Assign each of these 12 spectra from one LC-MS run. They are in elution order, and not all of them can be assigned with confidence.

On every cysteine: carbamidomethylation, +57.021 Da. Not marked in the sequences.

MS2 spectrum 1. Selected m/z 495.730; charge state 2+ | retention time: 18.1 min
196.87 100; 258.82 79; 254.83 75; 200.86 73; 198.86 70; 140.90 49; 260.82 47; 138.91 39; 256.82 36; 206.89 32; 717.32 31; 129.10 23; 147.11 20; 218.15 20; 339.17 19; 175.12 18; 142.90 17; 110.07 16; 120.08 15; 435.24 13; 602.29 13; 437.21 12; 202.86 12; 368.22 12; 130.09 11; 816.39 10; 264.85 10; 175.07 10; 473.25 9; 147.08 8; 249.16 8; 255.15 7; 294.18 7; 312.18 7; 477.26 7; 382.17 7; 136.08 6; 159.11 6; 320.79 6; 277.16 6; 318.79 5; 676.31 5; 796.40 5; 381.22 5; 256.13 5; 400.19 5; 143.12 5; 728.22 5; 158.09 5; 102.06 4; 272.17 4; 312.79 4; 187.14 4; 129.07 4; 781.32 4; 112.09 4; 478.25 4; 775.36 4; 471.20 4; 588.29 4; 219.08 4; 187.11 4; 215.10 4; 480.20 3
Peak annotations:
ion	m/z
y1	175.12
y2	272.17
y4	473.25
y5	602.29
y6	717.32
y7	816.39
b2	175.07
y1-NH3	158.09
y2-NH3	255.15
b3-H2O	256.13
a2	147.08
Imm-E	102.06
Imm-R-NH3	112.09
Candidate: SSVDESNPR
Probability correct: 0.90
Close rivals: none
Order taken from the database: S6-N7

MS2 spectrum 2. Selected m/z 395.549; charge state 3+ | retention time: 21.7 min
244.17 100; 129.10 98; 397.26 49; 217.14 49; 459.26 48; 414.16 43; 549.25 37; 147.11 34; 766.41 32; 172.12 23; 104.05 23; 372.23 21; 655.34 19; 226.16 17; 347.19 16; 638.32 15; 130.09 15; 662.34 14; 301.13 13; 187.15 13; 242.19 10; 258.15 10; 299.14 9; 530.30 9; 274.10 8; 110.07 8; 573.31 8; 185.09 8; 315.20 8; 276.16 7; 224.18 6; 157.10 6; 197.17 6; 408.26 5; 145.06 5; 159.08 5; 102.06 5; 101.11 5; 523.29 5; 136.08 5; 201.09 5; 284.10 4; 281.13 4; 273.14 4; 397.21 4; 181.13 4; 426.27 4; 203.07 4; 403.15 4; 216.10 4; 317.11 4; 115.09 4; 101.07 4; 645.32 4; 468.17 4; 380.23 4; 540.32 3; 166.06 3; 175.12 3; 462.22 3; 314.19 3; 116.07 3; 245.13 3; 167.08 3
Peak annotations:
ion	m/z
y1	147.11
y2	244.17
y3	315.20
y4	372.23
y5	459.26
y6	530.30
y7	645.32
b2	242.19
b4	426.27
b5	540.32
b6	655.34
y1-H2O	129.10
y1-NH3	130.09
y2-H2O	226.16
b2-H2O	224.18
b4-H2O	408.26
b5-NH3	523.29
b6-NH3	638.32
a1	101.11
internal ASG	216.10
internal DAS	274.10
internal PSN-H2O	281.13
internal PSN	299.14
internal SND	317.11
internal PSND	414.16
Candidate: KLPSNDASGAPK
Probability correct: 0.99
Close rivals: none
Order taken from the database: K1-L2, P3-S4

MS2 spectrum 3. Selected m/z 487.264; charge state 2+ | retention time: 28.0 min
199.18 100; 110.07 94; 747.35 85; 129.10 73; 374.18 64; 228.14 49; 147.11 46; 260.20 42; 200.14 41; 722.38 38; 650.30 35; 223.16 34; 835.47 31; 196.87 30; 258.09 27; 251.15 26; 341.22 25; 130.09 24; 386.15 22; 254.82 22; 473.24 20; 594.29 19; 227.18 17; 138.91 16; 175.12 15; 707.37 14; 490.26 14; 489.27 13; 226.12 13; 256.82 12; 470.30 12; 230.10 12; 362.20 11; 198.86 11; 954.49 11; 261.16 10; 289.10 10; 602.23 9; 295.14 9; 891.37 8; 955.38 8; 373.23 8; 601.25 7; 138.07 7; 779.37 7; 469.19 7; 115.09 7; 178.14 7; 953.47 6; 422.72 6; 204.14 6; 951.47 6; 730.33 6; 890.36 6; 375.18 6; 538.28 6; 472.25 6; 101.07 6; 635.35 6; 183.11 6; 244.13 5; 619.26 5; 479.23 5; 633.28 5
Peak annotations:
ion	m/z
y1	147.11
y2	261.16
y3	362.20
y4	490.26
y5	650.30
y6	747.35
y6 2+	374.18
b2	227.18
y1-H2O	129.10
y1-NH3	130.09
y2-NH3	244.13
y4-H2O	472.25
y4-NH3	473.24
y6-NH3	730.33
a2	199.18
internal PCQ	386.15
internal PCQTN	601.25
Imm-Q	101.07
Candidate: ILPCQTNK
Probability correct: 0.99
Close rivals: none
Order taken from the database: none

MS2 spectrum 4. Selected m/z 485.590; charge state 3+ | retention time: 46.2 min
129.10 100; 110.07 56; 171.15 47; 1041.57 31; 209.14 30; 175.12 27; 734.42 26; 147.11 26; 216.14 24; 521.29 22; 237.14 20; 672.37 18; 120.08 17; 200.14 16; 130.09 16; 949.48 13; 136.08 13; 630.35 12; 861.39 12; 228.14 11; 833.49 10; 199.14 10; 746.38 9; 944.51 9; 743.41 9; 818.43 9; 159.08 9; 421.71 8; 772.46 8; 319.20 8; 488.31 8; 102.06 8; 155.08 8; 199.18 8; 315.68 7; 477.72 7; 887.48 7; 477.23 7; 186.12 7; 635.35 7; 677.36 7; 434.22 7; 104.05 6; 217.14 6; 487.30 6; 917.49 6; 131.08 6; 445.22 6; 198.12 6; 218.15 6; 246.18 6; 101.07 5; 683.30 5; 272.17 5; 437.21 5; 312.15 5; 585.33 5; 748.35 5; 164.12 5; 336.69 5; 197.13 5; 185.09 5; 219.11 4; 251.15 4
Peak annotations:
ion	m/z
y1	147.11
y2	218.15
y3	319.20
y4	434.22
y6	630.35
y6 2+	315.68
y8	818.43
y9	917.49
y13 2+	677.36
b2	159.08
y1-H2O	129.10
y1-NH3	130.09
y2-H2O	200.14
a2	131.08
internal PVD	312.15
Imm-E	102.06
Imm-H	110.07
Candidate: TGELHVSTPVDTAK
Probability correct: 0.99
Close rivals: none
Order taken from the database: E3-H5, S7-T8, P9-V10

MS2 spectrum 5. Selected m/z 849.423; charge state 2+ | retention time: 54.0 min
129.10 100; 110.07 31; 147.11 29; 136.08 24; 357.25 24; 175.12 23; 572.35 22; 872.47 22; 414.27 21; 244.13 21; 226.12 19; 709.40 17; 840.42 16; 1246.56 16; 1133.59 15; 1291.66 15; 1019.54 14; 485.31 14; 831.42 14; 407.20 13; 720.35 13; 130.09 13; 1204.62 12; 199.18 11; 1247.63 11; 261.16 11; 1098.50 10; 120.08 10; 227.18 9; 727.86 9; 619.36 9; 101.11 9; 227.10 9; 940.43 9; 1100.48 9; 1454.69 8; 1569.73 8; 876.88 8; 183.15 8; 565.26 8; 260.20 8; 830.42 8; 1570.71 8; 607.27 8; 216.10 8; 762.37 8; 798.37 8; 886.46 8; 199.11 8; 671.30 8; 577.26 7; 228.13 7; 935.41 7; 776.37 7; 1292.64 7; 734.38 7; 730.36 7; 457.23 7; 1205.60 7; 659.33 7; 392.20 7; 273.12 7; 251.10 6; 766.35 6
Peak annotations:
ion	m/z
y1	147.11
y2	260.20
y3	357.25
y4	414.27
y5	485.31
y6	572.35
y7	709.40
y8	872.47
y9	1019.54
y10	1133.59
y11	1204.62
y12	1291.66
y13	1454.69
y13 2+	727.86
y14	1569.73
b2	244.13
b3	407.20
b5	565.26
b10 2+	607.27
b12 2+	671.30
b14 2+	776.37
y1-H2O	129.10
y1-NH3	130.09
b2-H2O	226.12
b2-NH3	227.10
a1	101.11
parent-H2O 2+	840.42
internal SAG	216.10
internal YS	251.10
internal SAN	273.12
Imm-H	110.07
Imm-F	120.08
Imm-Y	136.08
Candidate: KDYSANFYHSAGPLK
Probability correct: 0.99
Close rivals: none
Order taken from the database: none

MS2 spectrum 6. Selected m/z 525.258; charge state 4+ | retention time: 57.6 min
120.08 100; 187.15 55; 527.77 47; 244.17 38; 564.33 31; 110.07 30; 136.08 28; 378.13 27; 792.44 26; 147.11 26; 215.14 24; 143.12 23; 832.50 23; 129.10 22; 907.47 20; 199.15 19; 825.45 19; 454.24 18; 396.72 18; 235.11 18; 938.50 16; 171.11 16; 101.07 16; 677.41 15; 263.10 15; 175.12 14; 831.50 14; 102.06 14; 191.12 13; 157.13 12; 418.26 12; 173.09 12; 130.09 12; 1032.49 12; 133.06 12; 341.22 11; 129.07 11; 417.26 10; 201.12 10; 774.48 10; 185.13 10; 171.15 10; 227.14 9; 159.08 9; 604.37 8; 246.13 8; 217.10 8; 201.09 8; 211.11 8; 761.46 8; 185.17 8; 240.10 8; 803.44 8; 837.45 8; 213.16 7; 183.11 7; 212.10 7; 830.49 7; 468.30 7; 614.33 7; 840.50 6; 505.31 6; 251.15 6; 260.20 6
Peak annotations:
ion	m/z
y1	147.11
y8	1032.49
b2	171.11
y1-H2O	129.10
y1-NH3	130.09
a2	143.12
Imm-Q	101.07
Imm-E	102.06
Imm-H	110.07
Imm-F	120.08
Candidate: VAEQSATIEHPNEHNFFK
Probability correct: 0.60
Close rivals: none

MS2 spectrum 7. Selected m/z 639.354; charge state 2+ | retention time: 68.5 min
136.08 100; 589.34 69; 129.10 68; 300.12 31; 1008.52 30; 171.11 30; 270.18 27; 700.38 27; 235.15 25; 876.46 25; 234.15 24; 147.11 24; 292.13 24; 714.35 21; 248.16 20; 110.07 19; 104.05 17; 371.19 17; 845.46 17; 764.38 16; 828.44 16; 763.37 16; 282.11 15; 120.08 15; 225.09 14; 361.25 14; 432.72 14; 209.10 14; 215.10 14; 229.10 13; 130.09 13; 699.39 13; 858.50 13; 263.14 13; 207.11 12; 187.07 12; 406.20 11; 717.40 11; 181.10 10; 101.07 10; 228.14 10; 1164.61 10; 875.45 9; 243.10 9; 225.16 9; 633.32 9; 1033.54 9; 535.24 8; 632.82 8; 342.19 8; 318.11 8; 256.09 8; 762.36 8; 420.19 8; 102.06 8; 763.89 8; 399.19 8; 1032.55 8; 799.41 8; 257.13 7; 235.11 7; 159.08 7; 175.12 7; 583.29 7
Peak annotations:
ion	m/z
y1	147.11
y2	248.16
y3	361.25
y5	589.34
y6	717.40
y7	845.46
y8	1008.52
y10	1164.61
b2	171.11
b3	270.18
y1-H2O	129.10
y1-NH3	130.09
y6-H2O	699.39
y6-NH3	700.38
y7-NH3	828.44
internal PM	229.10
internal VY-CO	235.15
internal QQ	257.13
internal VY	263.14
internal YQ	292.13
internal PML	342.19
internal YQQ	420.19
Imm-Q	101.07
Imm-M	104.05
Imm-Y	136.08
Candidate: LGVYQQPMLTK
Probability correct: 0.99
Close rivals: none
Order taken from the database: P7-M8

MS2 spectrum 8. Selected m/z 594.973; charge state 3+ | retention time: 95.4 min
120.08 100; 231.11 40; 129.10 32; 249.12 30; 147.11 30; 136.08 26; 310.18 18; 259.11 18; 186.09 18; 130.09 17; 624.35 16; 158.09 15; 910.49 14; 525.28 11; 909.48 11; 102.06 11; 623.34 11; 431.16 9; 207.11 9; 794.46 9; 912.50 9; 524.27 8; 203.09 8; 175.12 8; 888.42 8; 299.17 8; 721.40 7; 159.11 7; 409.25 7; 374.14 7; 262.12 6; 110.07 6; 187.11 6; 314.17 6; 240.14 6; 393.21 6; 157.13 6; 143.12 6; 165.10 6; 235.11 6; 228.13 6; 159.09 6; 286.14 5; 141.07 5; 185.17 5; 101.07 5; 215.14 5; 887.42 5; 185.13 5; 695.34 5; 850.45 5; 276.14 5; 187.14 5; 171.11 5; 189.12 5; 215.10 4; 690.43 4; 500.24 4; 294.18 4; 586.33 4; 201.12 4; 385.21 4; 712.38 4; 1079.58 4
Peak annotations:
ion	m/z
y1	147.11
y6	690.43
b2	187.11
y1-H2O	129.10
y1-NH3	130.09
a2	159.11
Imm-E	102.06
Imm-F	120.08
Candidate: VSFSADDEKNPLSFVK
Probability correct: 0.60
Close rivals: none

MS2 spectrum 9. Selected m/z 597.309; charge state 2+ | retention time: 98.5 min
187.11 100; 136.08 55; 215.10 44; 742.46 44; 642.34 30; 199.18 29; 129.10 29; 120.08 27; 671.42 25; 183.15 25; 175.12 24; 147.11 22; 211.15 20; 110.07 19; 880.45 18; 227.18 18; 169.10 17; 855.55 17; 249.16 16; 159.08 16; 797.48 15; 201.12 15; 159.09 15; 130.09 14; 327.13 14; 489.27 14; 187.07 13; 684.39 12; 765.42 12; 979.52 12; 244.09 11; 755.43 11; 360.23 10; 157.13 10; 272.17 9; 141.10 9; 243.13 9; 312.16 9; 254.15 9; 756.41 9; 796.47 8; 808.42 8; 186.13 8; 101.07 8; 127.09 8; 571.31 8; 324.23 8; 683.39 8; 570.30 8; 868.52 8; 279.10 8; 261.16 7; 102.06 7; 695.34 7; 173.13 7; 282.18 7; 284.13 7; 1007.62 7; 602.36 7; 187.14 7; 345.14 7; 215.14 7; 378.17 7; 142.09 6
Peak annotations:
ion	m/z
y1	147.11
y3	360.23
y4	489.27
y5	602.36
y6	765.42
y7	880.45
y8	979.52
b2	215.10
y1-H2O	129.10
y1-NH3	130.09
a2	187.11
internal VDY	378.17
Imm-E	102.06
Imm-Y	136.08
Candidate: DVVDYIENVK
Probability correct: 0.99
Close rivals: none
Order taken from the database: D1-V2, N8-V9
Probably co-isolated: ALPLLLSNPPR/2 at m/z 595.87, with y1 175.12, y2 272.17, b3 282.18, y5 570.30, y6 683.39, y7 796.47

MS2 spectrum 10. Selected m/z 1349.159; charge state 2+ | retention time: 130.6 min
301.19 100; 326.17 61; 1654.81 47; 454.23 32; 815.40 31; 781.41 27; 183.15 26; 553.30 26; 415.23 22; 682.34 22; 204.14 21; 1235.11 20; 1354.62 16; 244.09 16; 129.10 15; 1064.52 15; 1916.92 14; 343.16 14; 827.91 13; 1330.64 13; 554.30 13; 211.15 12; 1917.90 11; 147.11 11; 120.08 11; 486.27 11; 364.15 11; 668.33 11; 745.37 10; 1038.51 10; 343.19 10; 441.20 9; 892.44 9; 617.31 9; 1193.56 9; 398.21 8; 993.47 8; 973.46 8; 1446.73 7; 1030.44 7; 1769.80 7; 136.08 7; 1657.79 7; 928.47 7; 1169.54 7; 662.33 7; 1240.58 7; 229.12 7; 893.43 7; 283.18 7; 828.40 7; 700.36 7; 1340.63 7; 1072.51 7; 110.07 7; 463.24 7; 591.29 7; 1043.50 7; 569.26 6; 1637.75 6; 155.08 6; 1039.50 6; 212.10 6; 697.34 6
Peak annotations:
ion	m/z
y1	147.11
y2	204.14
y3	301.19
y4	415.23
y5	486.27
y6	617.31
y7	745.37
y8	892.44
y9	993.47
y10	1064.52
y11	1193.56
y12	1330.64
y15	1654.81
y15 2+	827.91
y17	1916.92
y19 2+	1072.51
y22 2+	1235.11
b2	229.12
b3	326.17
b6	682.34
b7	781.41
b8	928.47
b9	1043.50
y1-H2O	129.10
y3-H2O	283.18
y4-NH3	398.21
y15-NH3	1637.75
parent-NH3 2+	1340.63
internal PG	155.08
internal PI-CO	183.15
internal PI	211.15
internal PN	212.10
internal DQ	244.09
internal DQV	343.16
internal DPID	441.20
internal PIDQ	454.23
internal PIDQV	553.30
internal PNLHE	591.29
internal PNLHEA	662.33
Imm-H	110.07
Imm-F	120.08
Candidate: IDPIDQVFDPNLHEATFQMANPGK
Probability correct: 0.99
Close rivals: none
Order taken from the database: I1-D2, I4-D5, P10-L12

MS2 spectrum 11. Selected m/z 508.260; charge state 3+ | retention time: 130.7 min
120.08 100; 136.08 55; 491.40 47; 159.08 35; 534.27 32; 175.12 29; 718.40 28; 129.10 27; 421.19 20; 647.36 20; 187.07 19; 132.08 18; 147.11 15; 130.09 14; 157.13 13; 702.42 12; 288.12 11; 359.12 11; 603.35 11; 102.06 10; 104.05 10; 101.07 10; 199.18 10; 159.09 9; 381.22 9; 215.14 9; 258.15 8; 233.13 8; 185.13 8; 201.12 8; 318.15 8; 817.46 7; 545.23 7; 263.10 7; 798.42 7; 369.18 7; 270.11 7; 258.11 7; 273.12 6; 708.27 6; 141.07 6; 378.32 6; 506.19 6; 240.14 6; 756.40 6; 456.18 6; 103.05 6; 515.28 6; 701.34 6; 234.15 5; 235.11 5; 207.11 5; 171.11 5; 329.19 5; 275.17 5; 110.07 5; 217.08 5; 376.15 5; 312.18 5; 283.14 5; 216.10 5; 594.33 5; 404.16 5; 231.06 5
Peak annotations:
ion	m/z
y1	147.11
y2	275.17
y5	603.35
y6	702.42
b2	231.06
b3	359.12
b4	506.19
b6	708.27
y1-H2O	129.10
y1-NH3	130.09
y2-NH3	258.15
Imm-Q	101.07
Imm-M	104.05
Imm-F	120.08
Candidate: DDQFMAIVNTLQK
Probability correct: 0.99
Close rivals: none
Order taken from the database: M5-A6, N9-L11

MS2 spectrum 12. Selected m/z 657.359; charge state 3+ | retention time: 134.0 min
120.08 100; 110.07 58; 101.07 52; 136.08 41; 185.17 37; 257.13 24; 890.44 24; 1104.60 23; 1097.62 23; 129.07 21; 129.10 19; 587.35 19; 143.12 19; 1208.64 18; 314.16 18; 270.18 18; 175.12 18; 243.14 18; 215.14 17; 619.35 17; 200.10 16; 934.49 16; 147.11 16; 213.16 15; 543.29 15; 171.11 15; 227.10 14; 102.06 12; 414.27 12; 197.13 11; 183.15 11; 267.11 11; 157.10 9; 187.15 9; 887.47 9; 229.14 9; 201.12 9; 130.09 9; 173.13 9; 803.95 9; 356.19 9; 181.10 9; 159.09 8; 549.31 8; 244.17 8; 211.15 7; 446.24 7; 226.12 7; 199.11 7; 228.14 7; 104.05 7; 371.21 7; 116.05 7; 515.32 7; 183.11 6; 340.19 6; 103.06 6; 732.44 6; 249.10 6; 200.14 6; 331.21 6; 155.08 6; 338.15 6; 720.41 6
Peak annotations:
ion	m/z
y1	175.12
y6	720.41
y10	1208.64
b2	129.07
b3	257.13
a2	101.07
internal AVV	270.18
Imm-H	110.07
Imm-F	120.08
Imm-Y	136.08
Candidate: GAQAVVVHPDYLFAVLDR
Probability correct: 0.90
Close rivals: none
Order taken from the database: G1-A2, A4-H8, P9-L12, F13-D17

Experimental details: The material is from Candida albicans. Sample details: material: isolated mitochondria; extract: FASP trypsin digest. The proteins underwent trypsin digestion. Instrument and fragmentation method: LTQ Orbitrap Elite, HCD.